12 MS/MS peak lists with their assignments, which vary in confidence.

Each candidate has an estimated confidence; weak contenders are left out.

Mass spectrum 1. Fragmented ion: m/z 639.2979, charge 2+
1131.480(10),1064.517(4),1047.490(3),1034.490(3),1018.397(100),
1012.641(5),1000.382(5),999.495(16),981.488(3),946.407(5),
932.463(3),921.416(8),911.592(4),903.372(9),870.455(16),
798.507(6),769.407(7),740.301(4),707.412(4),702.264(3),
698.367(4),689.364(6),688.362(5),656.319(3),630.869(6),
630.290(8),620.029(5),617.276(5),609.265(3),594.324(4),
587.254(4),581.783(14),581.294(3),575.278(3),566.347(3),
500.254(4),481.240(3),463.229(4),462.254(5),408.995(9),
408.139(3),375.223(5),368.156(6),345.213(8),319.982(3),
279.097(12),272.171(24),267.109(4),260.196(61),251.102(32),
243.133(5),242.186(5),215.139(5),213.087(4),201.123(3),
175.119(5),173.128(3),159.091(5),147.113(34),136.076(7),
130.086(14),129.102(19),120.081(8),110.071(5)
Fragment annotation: no ion series assigned
Interpretation: none found

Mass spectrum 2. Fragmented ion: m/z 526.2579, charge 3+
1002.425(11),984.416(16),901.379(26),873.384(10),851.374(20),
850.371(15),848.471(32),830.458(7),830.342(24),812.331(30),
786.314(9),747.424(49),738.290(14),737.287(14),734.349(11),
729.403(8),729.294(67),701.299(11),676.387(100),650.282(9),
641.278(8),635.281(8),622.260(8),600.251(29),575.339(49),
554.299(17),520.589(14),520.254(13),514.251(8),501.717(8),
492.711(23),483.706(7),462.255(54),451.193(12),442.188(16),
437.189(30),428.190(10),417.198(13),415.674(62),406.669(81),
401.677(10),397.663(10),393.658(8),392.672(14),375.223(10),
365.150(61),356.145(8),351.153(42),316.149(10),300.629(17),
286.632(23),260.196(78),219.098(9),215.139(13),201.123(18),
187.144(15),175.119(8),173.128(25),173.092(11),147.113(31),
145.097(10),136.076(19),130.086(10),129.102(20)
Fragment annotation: 147.113 y1 +K, 260.196 y2 +I, 375.223 y3 +D, 462.255 y4 +S, 575.339 y5 +L, 676.387 y6 +T, 747.424 y7 +A, 848.471 y8 +T, 437.189 b3 +(fo)-HRD, 219.098 b3²⁺, 600.251 b4 +Y, 300.629 b4²⁺, 729.294 b5 +E, 365.150 b5²⁺, 830.342 b6 +T, 415.674 b6²⁺, 901.379 b7 +A, 451.193 b7²⁺, 1002.425 b8 +T, 501.717 b8²⁺, 129.102 y1-H2O, 130.086 y1-NH3, 830.458 y8-H2O, 356.145 b5-H2O²⁺, 812.331 b6-H2O, 406.669 b6-H2O²⁺, 442.188 b7-H2O²⁺, 984.416 b8-H2O, 492.711 b8-H2O²⁺, 650.282 b11-H2O²⁺, 701.299 a5, 873.384 a7, 520.254 prec-H2O³⁺, 145.097 TA-CO internal, 173.092 TA internal, 173.128 LS-CO internal, 187.144 TL-CO internal, 201.123 LS internal, 215.139 TL internal, 316.149 LSD internal, 417.198 TLSD internal, 136.076 imm. Y, 520.589 prec-H2O³⁺ iso1
Interpretation: (fo)-HRDYETATLSDIK [0.85]

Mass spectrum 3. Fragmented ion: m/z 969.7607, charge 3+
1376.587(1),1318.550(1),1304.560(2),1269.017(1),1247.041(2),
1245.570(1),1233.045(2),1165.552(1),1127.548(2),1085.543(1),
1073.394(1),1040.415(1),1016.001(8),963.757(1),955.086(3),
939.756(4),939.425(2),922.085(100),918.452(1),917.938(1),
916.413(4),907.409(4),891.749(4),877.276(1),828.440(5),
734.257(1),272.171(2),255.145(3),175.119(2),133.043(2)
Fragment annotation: 175.119 y1 +R, 272.171 y2 +P, 828.440 y7, 917.938 y15²⁺, 1016.001 y17²⁺ +PV, 922.085 y22³⁺, 877.276 b6, 1073.394 b8 +PV, 1040.415 b16²⁺, 1269.017 b20²⁺, 1318.550 b21²⁺ +V, 255.145 y2-NH3, 1127.548 y9-NH3, 1085.543 y18-NH3²⁺, 1165.552 y19-NH3²⁺, 1245.570 y20-NH3²⁺, 963.757 prec-H2O³⁺, 734.257 PC(cam)C(cam)C(cam)R internal, 133.043 imm. C(cam)
Interpretation: (fo)-DPC(cam)C(cam)C(cam)RPVTC(cam)QTTVC(cam)RPVTC(cam)VPR [0.35]

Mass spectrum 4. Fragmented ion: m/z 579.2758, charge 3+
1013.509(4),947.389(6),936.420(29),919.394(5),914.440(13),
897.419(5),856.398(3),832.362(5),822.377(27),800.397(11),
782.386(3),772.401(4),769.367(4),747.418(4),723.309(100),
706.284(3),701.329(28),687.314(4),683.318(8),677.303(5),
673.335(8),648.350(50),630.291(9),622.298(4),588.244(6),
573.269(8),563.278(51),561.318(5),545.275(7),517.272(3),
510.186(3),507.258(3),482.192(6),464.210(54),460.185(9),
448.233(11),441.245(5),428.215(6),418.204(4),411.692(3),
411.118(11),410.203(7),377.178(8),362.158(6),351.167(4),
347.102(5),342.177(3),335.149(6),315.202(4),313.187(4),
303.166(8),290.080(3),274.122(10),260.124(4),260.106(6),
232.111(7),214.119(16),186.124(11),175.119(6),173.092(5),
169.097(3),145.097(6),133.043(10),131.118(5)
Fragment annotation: 175.119 y1 +R, 377.178 y3 +SS(fo), 464.210 y4 +S, 563.278 y5 +V, 723.309 y6 +C(cam), 362.158 y6²⁺, 822.377 y7 +V, 411.692 y7²⁺, 936.420 y8 +N, 274.122 b2 +LC(cam), 460.185 b4 +EG, 573.269 b5 +I, 630.291 b6 +G, 701.329 b7 +A, 800.397 b8 +V, 914.440 b9 +N, 1013.509 b10 +V, 706.284 y6-NH3, 919.394 y8-NH3, 683.318 b7-H2O, 782.386 b8-H2O, 897.419 b9-NH3, 545.275 a5, 673.335 a7, 772.401 a8, 186.124 VN-CO internal, 214.119 VN internal, 232.111 VC(cam)-CO internal, 260.106 VC(cam) internal, 290.080 C(cam)E internal, 313.187 VNV internal, 342.177 GAVN internal, 347.102 C(cam)EG internal, 133.043 imm. C(cam)
Interpretation: LC(cam)EGIGAVNVC(cam)VSSS(fo)R [0.45] / LC(cam)EGIGAVNVC(cam)VSS(fo)SR [0.45]

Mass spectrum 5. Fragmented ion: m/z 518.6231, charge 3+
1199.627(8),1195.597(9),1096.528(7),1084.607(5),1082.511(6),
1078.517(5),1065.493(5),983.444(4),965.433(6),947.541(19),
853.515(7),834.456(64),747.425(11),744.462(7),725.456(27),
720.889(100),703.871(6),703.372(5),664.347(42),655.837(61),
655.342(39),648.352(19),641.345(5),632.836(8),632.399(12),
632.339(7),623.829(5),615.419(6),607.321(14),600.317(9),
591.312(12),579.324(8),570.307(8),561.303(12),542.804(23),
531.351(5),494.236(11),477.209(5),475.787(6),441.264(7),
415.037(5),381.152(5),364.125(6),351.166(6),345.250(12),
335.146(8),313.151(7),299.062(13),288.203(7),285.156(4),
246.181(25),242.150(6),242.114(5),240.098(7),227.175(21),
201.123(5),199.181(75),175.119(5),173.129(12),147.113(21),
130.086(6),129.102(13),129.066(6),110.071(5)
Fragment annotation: 147.113 y1 +K, 246.181 y2 +V, 345.250 y3 +V, 173.129 y3²⁺, 531.351 y5 +SV, 632.399 y6 +T, 747.425 y7 +D, 834.456 y8 +S, 947.541 y9 +I, 1084.607 y10 +H, 542.804 y10²⁺, 1199.627 y11 +S(fo), 600.317 y11²⁺, 664.347 y12²⁺ +Q, 720.889 y13²⁺ +L, 227.175 b2 +IL, 607.321 b5 +QS(fo)H, 129.102 y1-H2O, 130.086 y1-NH3, 591.312 y11-H2O²⁺, 655.342 y12-H2O²⁺, 655.837 y12-NH3²⁺, 703.372 b6-NH3, 199.181 a2, 579.324 a5, 201.123 IS internal, 242.150 LQ internal, 381.152 QS(fo)H internal, 494.236 LQS(fo)H internal, 110.071 imm. H
Interpretation: ILQS(fo)HISDTSVVVK [0.90]

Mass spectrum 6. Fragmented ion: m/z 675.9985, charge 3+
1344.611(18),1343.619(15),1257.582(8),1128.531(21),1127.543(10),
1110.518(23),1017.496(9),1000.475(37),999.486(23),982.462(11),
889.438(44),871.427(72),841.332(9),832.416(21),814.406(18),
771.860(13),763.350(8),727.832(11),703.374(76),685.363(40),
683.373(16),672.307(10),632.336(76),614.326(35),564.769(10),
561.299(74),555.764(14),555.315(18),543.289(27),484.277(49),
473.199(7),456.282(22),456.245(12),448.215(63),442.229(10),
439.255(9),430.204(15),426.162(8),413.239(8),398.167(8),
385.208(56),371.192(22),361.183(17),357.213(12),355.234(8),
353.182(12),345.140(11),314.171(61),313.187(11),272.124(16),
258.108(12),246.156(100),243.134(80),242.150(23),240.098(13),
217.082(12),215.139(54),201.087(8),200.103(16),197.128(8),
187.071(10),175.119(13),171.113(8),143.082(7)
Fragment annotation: no ion series assigned
Interpretation: unassigned

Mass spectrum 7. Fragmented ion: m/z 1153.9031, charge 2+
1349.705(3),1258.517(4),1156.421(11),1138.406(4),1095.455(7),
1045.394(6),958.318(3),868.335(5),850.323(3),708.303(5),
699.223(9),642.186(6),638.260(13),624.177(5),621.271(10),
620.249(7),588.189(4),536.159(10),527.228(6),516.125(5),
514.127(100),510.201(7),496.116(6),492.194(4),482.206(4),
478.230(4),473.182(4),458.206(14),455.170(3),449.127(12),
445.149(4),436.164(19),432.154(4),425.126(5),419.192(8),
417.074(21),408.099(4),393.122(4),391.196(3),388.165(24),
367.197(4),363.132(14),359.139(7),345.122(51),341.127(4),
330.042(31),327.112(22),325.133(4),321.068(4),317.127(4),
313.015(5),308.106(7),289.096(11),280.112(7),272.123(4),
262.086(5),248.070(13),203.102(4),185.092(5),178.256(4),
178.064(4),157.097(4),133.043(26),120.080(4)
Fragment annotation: 330.042 y2 +C(triox)C(cam), 417.074 y3 +S, 514.127 y4 +P, 642.186 y5 +Q, 203.102 b2 +TT, 363.132 b3 +C(cam), 510.201 b4 +F, 638.260 b5 +Q, 1095.455 b9, 1258.517 b10 +Y, 496.116 y4-H2O, 624.177 y5-H2O, 185.092 b2-H2O, 345.122 b3-H2O, 492.194 b4-H2O, 620.249 b5-H2O, 482.206 a4, 248.070 SC(cam) internal, 262.086 TC(cam) internal, 280.112 C(cam)F-CO internal, 289.096 C(cam)Q internal, 308.106 C(cam)F internal, 321.068 C(cam)C(cam) internal, 341.127 PTC(cam)-H2O internal, 359.139 PTC(cam) internal, 408.099 SC(cam)C(cam) internal, 436.164 C(cam)FQ internal, 449.127 C(cam)C(cam)Q internal, 458.206 PTC(cam)V internal, 473.182 C(cam)QPS internal, 536.159 SC(cam)C(cam)Q internal, 621.271 PTC(cam)VY internal, 708.303 PTC(cam)VYS internal, 120.080 imm. F, 133.043 imm. C(cam)
Interpretation: TTC(cam)FQPTC(cam)VYSC(cam)C(cam)QPSC(triox)C(cam) [0.90]

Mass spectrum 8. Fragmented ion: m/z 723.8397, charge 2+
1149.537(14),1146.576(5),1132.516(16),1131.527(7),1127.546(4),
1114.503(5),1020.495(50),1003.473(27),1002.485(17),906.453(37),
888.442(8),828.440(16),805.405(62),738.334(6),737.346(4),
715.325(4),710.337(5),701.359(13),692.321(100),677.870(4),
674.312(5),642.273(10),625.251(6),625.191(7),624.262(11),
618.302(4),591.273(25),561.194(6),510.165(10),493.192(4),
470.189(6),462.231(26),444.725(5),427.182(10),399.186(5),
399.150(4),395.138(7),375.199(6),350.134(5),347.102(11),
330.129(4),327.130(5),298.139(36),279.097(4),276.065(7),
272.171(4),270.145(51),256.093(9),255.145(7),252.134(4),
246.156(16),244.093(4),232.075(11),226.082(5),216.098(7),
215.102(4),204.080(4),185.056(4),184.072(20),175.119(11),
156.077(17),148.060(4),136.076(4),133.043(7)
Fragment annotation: 175.119 y1 +R, 246.156 y2 +A, 375.199 y3 +E, 462.231 y4 +S, 591.273 y5 +E, 692.321 y6 +T, 805.405 y7 +L, 906.453 y8 +T, 1020.495 y9 +N, 1149.537 y10 +E, 185.056 b2 +D(-h2o)S, 298.139 b3 +L, 427.182 b4 +E, 642.273 b6 +NT, 674.312 y6-H2O, 888.442 y8-H2O, 444.725 y8-H2O²⁺, 1002.485 y9-H2O, 1003.473 y9-NH3, 1131.527 y10-H2O, 1132.516 y10-NH3, 624.262 b6-H2O, 625.251 b6-NH3, 737.346 b7-H2O, 738.334 b7-NH3, 270.145 a3, 399.186 a4, 715.325 prec-NH3²⁺, 216.098 NT internal, 226.082 EN-H2O internal, 244.093 EN internal
Interpretation: D(-h2o)SLENTLTESEAR [0.65] / DS(-h2o)LENTLTESEAR [0.20]

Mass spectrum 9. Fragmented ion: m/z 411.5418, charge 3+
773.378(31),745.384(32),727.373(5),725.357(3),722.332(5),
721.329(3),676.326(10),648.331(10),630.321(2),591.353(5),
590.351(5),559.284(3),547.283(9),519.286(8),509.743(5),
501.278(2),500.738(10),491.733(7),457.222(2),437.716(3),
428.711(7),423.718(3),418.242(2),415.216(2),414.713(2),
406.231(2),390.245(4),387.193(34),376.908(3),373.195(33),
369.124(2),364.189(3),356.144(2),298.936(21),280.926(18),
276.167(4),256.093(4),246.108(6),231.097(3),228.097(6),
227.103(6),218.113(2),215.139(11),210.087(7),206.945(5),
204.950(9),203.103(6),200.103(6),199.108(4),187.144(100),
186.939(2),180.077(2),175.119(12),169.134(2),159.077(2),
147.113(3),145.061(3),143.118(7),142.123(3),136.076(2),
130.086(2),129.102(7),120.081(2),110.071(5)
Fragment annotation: 175.119 y1 +R, 390.245 y3 +SK, 519.286 y4 +E, 648.331 y5 +E, 745.384 y6 +P, 373.195 y6²⁺, 423.718 y7²⁺ +T, 509.743 y9²⁺ +S(fo)G, 215.139 b2 +TL, 501.278 y4-H2O, 630.321 y5-H2O, 727.373 y6-H2O, 364.189 y6-H2O²⁺, 414.713 y7-H2O²⁺, 500.738 y9-H2O²⁺, 187.144 a2, 159.077 GT internal, 199.108 TP internal, 227.103 PE internal, 356.144 PEE internal, 415.216 y7-H2O²⁺ iso1
Interpretation: TLS(fo)GTPEESKR [0.55] / TLSGT(fo)PEESKR [0.35]

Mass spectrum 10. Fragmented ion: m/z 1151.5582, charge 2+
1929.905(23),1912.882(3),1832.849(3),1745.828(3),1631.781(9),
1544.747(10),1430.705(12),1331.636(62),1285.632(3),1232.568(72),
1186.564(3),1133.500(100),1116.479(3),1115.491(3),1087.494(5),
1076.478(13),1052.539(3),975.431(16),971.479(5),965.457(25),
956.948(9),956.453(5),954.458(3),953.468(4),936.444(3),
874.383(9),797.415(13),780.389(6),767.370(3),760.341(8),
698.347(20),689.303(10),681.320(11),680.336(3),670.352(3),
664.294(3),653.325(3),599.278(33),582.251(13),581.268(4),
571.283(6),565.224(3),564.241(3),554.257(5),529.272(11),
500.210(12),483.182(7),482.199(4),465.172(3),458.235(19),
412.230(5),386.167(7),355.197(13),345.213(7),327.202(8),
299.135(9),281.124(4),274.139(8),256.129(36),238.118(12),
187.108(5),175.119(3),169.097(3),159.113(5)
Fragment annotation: 175.119 y1 +R, 458.235 y4 +PS(fo)A, 529.272 y5 +A, 689.303 y6 +C(cam), 760.341 y7 +A, 874.383 y8 +N, 975.431 y9 +T, 1076.478 y10 +T, 1133.500 y11 +G, 1232.568 y12 +V, 1331.636 y13 +V, 1430.705 y14 +V, 1544.747 y15 +N, 1631.781 y16 +S, 1745.828 y17 +N, 1832.849 y18 +S, 1929.905 y19 +P, 965.457 y19²⁺, 187.108 b2 +VS, 274.139 b3 +S, 971.479 b10, 1115.491 y11-H2O, 1116.479 y11-NH3, 1912.882 y19-NH3, 956.453 y19-H2O²⁺, 956.948 y19-NH3²⁺, 169.097 b2-H2O, 256.129 b3-H2O, 355.197 b4-H2O, 653.325 b7-H2O, 953.468 b10-H2O, 954.458 b10-NH3, 1052.539 b11-H2O, 159.113 a2, 281.124 PSN-H2O internal, 299.135 PSN internal, 386.167 PSNS internal, 500.210 PSNSN internal, 599.278 PSNSNV internal
Interpretation: VSSVPSNSNVVVGTTNAC(cam)APS(fo)AR [0.85]

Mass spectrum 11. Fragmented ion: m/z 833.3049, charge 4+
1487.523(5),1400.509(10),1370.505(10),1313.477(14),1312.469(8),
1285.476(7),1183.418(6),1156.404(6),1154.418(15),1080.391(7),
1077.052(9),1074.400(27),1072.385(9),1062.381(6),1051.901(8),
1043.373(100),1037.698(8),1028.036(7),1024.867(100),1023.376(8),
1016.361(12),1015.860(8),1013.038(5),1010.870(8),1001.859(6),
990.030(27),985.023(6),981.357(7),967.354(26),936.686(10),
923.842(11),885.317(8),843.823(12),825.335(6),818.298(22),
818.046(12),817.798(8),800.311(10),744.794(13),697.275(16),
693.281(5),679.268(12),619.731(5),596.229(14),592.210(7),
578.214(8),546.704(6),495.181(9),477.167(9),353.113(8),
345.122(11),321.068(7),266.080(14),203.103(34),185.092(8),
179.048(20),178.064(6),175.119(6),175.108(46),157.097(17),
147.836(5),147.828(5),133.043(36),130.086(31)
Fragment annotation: 175.119 y1 +R, 495.181 y3 +C(cam)C(cam), 596.229 y4 +T, 697.275 y5 +T, 825.335 y6 +Q, 1370.505 y10, 843.823 y12²⁺ +C(cam)R, 923.842 y13²⁺ +C(cam), 967.354 y14²⁺ +S, 1024.867 y15²⁺ +S(fo), 1074.400 y16²⁺ +V, 1154.418 y17²⁺ +C(cam), 936.686 y21³⁺, 990.030 y22³⁺ +C(cam), 1043.373 y23³⁺ +C(cam), 1077.052 y24³⁺ +T, 203.103 b2 +TT, 679.268 b5 +C(cam)C(cam)R, 1023.376 b8 +PSC(cam), 1183.418 b9 +C(cam), 592.210 b9²⁺, 477.167 y3-H2O, 578.214 y4-H2O, 1015.860 y15-H2O²⁺, 1016.361 y15-NH3²⁺, 185.092 b2-H2O, 345.122 b3-H2O, 175.108 a2, 321.068 C(cam)C(cam) internal, 133.043 imm. C(cam)
Interpretation: TTC(cam)C(cam)RPSC(cam)C(cam)VS(fo)SC(cam)C(cam)RPQC(cam)C(cam)QTTC(cam)C(cam)R [0.60] / TTC(cam)C(cam)RPSC(cam)C(cam)VSS(fo)C(cam)C(cam)RPQC(cam)C(cam)QTTC(cam)C(cam)R [0.30]

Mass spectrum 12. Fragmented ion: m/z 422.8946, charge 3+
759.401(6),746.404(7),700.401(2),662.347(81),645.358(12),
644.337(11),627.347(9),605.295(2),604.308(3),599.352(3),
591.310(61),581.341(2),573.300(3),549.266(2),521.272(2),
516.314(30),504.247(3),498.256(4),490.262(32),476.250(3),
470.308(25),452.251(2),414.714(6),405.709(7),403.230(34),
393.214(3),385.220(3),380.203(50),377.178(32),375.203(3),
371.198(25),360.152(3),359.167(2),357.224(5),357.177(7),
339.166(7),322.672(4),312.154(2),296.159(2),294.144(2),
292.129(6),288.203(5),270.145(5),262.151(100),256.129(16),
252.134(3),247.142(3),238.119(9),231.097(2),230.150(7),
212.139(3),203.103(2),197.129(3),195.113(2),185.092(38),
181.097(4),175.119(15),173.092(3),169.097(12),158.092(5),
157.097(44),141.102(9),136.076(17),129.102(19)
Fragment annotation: 175.119 y1 +R, 288.203 y2 +L, 403.230 y3 +S(fo), 516.314 y4 +L, 645.358 y5 +E, 746.404 y6 +T, 230.150 b2 +TK, 393.214 b3 +Y, 521.272 b4 +Q, 158.092 y1-NH3, 385.220 y3-H2O, 627.347 y5-H2O, 212.139 b2-H2O, 375.203 b3-H2O, 504.247 b4-NH3, 252.134 b4-H2O²⁺, 604.308 b5-H2O, 605.295 b5-NH3, 136.076 imm. Y
Interpretation: TKYQTELS(fo)LR [0.90]

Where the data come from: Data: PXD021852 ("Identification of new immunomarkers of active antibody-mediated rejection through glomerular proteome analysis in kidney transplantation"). The sample is from Homo sapiens. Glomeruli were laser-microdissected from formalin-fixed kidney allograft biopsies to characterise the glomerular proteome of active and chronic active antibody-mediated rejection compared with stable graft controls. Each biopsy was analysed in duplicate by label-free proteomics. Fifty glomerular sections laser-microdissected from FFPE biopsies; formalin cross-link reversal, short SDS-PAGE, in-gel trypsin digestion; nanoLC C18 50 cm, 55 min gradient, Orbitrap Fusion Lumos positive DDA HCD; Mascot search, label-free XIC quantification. Peptides were generated by digestion with trypsin. Instrument used: Orbitrap Fusion Lumos.